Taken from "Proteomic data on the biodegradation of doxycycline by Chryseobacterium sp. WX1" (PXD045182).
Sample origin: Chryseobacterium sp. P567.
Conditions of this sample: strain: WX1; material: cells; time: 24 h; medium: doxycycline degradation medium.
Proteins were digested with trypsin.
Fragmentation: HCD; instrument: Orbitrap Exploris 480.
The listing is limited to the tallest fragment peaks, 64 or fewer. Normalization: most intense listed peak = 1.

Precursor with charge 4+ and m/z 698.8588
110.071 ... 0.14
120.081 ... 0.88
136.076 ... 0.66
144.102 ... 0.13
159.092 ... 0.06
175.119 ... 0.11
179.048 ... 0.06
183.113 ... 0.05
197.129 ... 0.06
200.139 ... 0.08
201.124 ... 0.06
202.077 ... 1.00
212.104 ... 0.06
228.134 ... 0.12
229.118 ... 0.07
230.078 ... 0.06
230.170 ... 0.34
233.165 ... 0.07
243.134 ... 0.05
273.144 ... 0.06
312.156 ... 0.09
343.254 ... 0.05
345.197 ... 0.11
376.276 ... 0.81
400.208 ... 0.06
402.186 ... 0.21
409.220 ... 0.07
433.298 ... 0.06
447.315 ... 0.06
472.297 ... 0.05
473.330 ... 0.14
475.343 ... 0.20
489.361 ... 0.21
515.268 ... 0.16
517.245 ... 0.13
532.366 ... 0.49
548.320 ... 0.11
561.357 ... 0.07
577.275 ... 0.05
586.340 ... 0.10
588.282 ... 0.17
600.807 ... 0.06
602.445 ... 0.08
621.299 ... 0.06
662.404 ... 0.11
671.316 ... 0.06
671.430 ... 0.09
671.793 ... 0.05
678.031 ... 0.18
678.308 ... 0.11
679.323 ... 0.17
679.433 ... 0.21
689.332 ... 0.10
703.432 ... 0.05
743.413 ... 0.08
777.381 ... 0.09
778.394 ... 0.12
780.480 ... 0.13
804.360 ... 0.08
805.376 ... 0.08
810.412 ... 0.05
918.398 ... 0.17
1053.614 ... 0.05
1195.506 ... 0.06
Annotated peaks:
y1 +K(tmt)	376.28
y2 +V	475.34
y3 +G	532.37
y4 +F	679.43
y5 +T	780.48
y8 +SSV	1053.61
b1 +(tmt)-D	345.20
b3 +GD	517.25
b4 +A	588.28
b5 +T	689.33
b6 +N(deam)	804.36
b7 +N	918.40
b9 +YN	1195.51
y4-NH3	662.40
b5-H2O	671.32
LS-H2O internal	183.11
LN-CO internal	200.14
LS internal	201.12
LN internal	228.13
N(deam)N internal	230.08
imm F	120.08
imm Y	136.08
tag ion	230.17
Possible peptides: {"(tmt)-DGDATN(deam)NYNFGLNLSSVTFGVK(tmt)": "70%", "(tmt)-DGDATNN(deam)YNFGLNLSSVTFGVK(tmt)": "25%"}
From protein: Porin family protein (EU348_02495, A0A411DI92)
Precursor neutral mass: 2791.406 Da